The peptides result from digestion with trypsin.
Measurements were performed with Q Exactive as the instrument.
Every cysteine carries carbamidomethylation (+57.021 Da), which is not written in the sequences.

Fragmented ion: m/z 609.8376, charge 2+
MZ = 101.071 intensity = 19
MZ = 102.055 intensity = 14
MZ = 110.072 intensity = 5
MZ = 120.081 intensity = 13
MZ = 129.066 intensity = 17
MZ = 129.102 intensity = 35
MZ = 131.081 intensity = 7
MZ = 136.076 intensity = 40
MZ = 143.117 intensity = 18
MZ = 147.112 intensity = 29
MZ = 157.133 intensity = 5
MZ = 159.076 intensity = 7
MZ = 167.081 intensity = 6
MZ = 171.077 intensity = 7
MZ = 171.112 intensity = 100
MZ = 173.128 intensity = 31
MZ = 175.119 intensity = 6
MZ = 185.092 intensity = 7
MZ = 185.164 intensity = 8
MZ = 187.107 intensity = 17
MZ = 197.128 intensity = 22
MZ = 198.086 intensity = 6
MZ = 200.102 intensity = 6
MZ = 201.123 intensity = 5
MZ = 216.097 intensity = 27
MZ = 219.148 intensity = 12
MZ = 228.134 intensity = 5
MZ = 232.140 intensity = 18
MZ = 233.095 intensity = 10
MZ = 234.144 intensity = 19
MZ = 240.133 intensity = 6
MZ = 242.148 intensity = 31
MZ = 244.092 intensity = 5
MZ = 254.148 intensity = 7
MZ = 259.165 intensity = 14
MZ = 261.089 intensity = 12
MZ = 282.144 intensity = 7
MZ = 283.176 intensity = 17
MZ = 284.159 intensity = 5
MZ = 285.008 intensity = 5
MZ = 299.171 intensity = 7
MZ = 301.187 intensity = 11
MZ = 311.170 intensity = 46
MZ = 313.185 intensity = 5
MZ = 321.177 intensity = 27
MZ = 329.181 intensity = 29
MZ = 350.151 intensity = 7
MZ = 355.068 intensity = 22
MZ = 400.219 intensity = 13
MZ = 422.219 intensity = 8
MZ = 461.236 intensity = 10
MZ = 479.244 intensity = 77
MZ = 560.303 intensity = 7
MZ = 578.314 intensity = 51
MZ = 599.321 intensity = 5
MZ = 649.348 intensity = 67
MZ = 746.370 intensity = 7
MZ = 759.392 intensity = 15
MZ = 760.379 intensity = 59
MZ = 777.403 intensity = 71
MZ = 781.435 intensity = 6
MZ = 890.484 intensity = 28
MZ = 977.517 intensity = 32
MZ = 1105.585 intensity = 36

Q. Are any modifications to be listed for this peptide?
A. The answer is no.

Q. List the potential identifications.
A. IGASIQAVGTSSK - 99%

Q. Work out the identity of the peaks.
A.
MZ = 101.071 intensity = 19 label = imm(Q)
MZ = 102.055 intensity = 14 label = ?
MZ = 110.072 intensity = 5 label = ?
MZ = 120.081 intensity = 13 label = ?
MZ = 129.066 intensity = 17 label = internal GA
MZ = 129.102 intensity = 35 label = y(1)-H2O+
MZ = 131.081 intensity = 7 label = internal AS-CO
MZ = 136.076 intensity = 40 label = ?
MZ = 143.117 intensity = 18 label = a(2)+
MZ = 147.112 intensity = 29 label = y(1)+
MZ = 157.133 intensity = 5 label = ?
MZ = 159.076 intensity = 7 label = internal AS
MZ = 167.081 intensity = 6 label = ?
MZ = 171.077 intensity = 7 label = ?
MZ = 171.112 intensity = 100 label = b(2)+
MZ = 173.128 intensity = 31 label = internal SI-CO
MZ = 175.119 intensity = 6 label = ?
MZ = 185.092 intensity = 7 label = ?
MZ = 185.164 intensity = 8 label = ?
MZ = 187.107 intensity = 17 label = ?
MZ = 197.128 intensity = 22 label = ?
MZ = 198.086 intensity = 6 label = internal GAS-H2O
MZ = 200.102 intensity = 6 label = internal QA
MZ = 201.123 intensity = 5 label = internal SI
MZ = 216.097 intensity = 27 label = internal GAS
MZ = 219.148 intensity = 12 label = ?
MZ = 228.134 intensity = 5 label = internal AVG
MZ = 232.140 intensity = 18 label = ?
MZ = 233.095 intensity = 10 label = ?
MZ = 234.144 intensity = 19 label = y(2)+
MZ = 240.133 intensity = 6 label = ?
MZ = 242.148 intensity = 31 label = b(3)+
MZ = 244.092 intensity = 5 label = ?
MZ = 254.148 intensity = 7 label = ?
MZ = 259.165 intensity = 14 label = ?
MZ = 261.089 intensity = 12 label = ?
MZ = 282.144 intensity = 7 label = ?
MZ = 283.176 intensity = 17 label = ?
MZ = 284.159 intensity = 5 label = ?
MZ = 285.008 intensity = 5 label = ?
MZ = 299.171 intensity = 7 label = internal QAV
MZ = 301.187 intensity = 11 label = a(4)+
MZ = 311.170 intensity = 46 label = b(4)-H2O+
MZ = 313.185 intensity = 5 label = internal IQA
MZ = 321.177 intensity = 27 label = y(3)+
MZ = 329.181 intensity = 29 label = b(4)+
MZ = 350.151 intensity = 7 label = ?
MZ = 355.068 intensity = 22 label = ?
MZ = 400.219 intensity = 13 label = internal ASIQ
MZ = 422.219 intensity = 8 label = y(4)+
MZ = 461.236 intensity = 10 label = y(5)-H2O+
MZ = 479.244 intensity = 77 label = y(5)+
MZ = 560.303 intensity = 7 label = y(6)-H2O+
MZ = 578.314 intensity = 51 label = y(6)+
MZ = 599.321 intensity = 5 label = ?
MZ = 649.348 intensity = 67 label = y(7)+
MZ = 746.370 intensity = 7 label = ?
MZ = 759.392 intensity = 15 label = y(8)-H2O+
MZ = 760.379 intensity = 59 label = y(8)-NH3+
MZ = 777.403 intensity = 71 label = y(8)+
MZ = 781.435 intensity = 6 label = ?
MZ = 890.484 intensity = 28 label = y(9)+
MZ = 977.517 intensity = 32 label = y(10)+
MZ = 1105.585 intensity = 36 label = y(12)+

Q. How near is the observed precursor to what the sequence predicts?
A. That is an error of -0.8 ppm, since the calculated m/z is 609.8381.

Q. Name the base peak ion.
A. Ion b(2)+ is the peak at m/z 171.112: the first 2 residues (IG), charge 1+.

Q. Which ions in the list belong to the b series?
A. b2, b3 and b4.

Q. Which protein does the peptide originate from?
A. Methyl-accepting chemotaxis protein (HMPREF9195_00648, A0AA87THF8, Treponema medium), residues 358 to 370.